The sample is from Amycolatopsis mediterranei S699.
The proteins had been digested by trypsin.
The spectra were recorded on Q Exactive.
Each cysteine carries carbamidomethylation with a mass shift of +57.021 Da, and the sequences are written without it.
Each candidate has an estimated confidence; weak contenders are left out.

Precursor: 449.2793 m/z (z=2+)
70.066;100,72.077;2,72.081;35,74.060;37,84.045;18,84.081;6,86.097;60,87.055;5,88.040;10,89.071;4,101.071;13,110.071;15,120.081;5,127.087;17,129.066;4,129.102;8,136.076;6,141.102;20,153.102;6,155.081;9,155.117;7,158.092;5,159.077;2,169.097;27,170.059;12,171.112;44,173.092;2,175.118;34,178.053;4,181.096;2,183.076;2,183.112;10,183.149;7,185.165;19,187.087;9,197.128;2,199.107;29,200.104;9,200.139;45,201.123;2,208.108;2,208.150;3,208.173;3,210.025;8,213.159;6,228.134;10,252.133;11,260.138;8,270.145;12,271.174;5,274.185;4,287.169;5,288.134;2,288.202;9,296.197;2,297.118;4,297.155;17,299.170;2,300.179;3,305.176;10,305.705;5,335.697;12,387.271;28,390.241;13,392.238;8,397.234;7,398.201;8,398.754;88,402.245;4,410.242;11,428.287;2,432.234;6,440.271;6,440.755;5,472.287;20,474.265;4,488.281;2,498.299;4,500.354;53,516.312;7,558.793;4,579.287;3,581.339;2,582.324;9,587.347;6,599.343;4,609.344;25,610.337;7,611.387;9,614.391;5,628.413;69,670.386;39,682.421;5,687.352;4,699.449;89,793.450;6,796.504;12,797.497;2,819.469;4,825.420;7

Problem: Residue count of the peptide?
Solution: It contains 8 residues.

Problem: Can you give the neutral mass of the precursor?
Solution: The calculation (m/z − 1.00728) × 2 returns 896.544 Da.

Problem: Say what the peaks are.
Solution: y1 at 175.118; y2 at 288.202; y3 at 387.271; y4 at 500.354; y5 at 628.413; y6 at 699.449; y7 at 796.504; y7^2 at 398.754; b2 at 199.107; b3 at 270.145; b4 at 398.201; y1-NH3 at 158.092; y2-NH3 at 271.174; y5-NH3 at 611.387; y6-NH3 at 682.421; y7-NH3^2 at 390.241; b2-H2O at 181.096; b3-H2O at 252.133; a1 at 74.060; a2 at 171.112; p-H2O^2 at 440.271; PA-CO internal at 141.102; PA internal at 169.097; IV-CO internal at 185.165; AQ internal at 200.104; IV internal at 213.159; PAQ internal at 297.155; immonium P at 70.066; immonium V at 72.081; immonium Q-NH3 at 84.045; immonium L/I at 86.097; immonium Q at 101.071

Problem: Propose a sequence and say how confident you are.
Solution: TPAQIVLR
Chance of being right: 99%
Other possibilities: none